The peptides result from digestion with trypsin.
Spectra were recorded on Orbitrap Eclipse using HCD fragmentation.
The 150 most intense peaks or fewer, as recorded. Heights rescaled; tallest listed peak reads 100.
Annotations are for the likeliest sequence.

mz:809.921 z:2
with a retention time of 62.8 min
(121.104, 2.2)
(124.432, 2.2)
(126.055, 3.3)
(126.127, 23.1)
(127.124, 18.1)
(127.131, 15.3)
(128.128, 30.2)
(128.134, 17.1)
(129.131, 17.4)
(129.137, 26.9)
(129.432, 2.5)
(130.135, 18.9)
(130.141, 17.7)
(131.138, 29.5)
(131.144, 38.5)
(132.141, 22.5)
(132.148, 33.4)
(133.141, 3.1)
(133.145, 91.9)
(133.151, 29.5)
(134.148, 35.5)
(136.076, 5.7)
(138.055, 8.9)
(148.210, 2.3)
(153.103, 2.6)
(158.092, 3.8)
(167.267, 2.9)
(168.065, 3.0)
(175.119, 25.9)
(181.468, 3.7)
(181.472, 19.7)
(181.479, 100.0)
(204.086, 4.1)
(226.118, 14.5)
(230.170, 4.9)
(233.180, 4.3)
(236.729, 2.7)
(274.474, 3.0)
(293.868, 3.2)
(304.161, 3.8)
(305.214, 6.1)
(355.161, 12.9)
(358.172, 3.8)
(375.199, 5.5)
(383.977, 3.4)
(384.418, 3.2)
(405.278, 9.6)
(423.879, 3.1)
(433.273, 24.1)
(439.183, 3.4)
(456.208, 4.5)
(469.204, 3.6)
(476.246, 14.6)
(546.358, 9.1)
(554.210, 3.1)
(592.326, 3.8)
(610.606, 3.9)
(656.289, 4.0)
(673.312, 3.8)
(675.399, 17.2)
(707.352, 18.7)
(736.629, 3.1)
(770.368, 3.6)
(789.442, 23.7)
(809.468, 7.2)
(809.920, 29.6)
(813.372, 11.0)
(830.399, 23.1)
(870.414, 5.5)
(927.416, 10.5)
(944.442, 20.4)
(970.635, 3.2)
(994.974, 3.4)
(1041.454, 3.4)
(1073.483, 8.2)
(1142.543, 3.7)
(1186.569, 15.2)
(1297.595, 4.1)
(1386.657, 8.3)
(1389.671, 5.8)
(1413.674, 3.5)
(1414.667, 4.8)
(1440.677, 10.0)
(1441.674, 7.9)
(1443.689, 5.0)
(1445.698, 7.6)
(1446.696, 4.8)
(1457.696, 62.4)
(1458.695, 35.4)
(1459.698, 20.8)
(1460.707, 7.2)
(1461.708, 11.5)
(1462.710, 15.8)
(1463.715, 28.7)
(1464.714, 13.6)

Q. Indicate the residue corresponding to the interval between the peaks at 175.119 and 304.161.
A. The residue matching the gap of 129.042 is glutamate (E), residue mass 129.043.

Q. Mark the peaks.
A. y1 +R 175.119, y2 +E 304.161, y3 +A 375.199, y4 +T 476.246, y7 +PQE 830.399, y8 +N 944.442, y9 +E 1073.483, y10 +L 1186.569, b1 +[TMTpro]-Q 433.273, b2 +L 546.358, b3 +E 675.399, b4 +N 789.442, y1-NH3 158.092, y3-NH3 358.172, y7-NH3 813.372, y8-NH3 927.416, a1 405.278, parent^2 809.920, internal PQE 355.161, internal PQET 456.208, internal ENPQ 469.204, internal PQETAE 656.289, whole tag 305.214, tag reporter 126.127, tag reporter 127.124, tag reporter 127.131, tag reporter 128.128, tag reporter 128.134, tag reporter 129.131, tag reporter 129.137, tag reporter 130.135, tag reporter 130.141, tag reporter 131.138, tag reporter 131.144, tag reporter 132.141, tag reporter 132.148, tag reporter 133.141, tag reporter 133.145, tag reporter 133.151, tag reporter 134.148

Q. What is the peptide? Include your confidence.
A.
1. [TMTpro]-QLENPQETAER (confidence 0.99)